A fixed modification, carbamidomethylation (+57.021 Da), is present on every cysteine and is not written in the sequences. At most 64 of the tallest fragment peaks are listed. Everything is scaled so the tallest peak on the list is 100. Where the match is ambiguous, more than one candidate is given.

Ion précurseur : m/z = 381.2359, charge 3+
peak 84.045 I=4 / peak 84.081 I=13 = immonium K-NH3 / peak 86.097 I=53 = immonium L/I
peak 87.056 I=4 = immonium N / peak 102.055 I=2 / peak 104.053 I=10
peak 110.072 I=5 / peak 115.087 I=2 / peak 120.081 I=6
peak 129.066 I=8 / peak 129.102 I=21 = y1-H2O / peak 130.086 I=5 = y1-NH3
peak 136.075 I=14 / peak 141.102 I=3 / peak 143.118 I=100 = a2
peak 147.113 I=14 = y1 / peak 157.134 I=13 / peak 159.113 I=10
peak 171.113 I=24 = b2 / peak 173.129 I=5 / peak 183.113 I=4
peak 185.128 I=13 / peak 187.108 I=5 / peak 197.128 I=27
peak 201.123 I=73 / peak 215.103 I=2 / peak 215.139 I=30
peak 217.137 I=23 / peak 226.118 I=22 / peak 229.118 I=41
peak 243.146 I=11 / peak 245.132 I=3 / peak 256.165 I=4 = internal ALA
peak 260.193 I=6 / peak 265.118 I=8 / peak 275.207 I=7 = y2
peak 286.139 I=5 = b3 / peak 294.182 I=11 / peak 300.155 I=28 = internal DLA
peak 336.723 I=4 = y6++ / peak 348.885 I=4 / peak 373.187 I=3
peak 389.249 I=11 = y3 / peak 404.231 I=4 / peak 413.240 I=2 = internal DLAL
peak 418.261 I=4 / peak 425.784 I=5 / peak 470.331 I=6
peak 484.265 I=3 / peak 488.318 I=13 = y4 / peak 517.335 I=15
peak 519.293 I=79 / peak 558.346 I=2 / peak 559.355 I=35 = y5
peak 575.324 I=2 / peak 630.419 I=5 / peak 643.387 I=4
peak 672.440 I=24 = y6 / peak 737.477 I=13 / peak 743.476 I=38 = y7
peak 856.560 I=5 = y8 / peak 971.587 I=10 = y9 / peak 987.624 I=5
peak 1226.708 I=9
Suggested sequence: AVDLALAVNKK 0.99
PTMs: none
Theoretical neutral mass: 1140.6867 Da
Mass error: -0.7 ppm
Bonds covered: 9 of 10
Residues the ladder does not order: A1-V2

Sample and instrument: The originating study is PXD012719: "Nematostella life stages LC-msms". This one is from Nematostella vectensis. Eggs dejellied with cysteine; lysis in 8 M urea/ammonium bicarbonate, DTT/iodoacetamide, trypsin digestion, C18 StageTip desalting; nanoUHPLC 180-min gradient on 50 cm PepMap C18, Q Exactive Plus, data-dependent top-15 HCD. enzyme=trypsin. Charge deconvolution was applied to those fragments whose charge was readable.